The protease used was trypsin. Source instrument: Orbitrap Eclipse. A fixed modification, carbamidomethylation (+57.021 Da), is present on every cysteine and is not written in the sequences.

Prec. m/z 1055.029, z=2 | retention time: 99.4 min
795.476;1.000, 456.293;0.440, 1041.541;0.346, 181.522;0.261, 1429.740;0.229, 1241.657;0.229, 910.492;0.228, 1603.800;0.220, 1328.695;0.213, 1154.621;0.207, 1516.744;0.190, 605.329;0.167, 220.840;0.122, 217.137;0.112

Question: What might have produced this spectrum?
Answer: SGLTFSSTSSLMDPLEPIAR
Conf.: 99%

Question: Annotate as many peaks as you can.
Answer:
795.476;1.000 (y7), 456.293;0.440 (y4), 1041.541;0.346 (y9), 181.522;0.261 (?), 1429.740;0.229 (y13), 1241.657;0.229 (y11), 910.492;0.228 (y8), 1603.800;0.220 (y15), 1328.695;0.213 (y12), 1154.621;0.207 (y10), 1516.744;0.190 (y14), 605.329;0.167 (?), 220.840;0.122 (?), 217.137;0.112 (?)

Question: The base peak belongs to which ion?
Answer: m/z 795.476 is y7: the last 7 residues (PLEPIAR), charge 1+.

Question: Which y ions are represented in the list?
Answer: y4, y7, y8, y9, y10, y11, y12, y13, y14 and y15.

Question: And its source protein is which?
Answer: Peptidase, M28 family protein (TGME49_225850, S8F0T7), residues 1437 to 1456.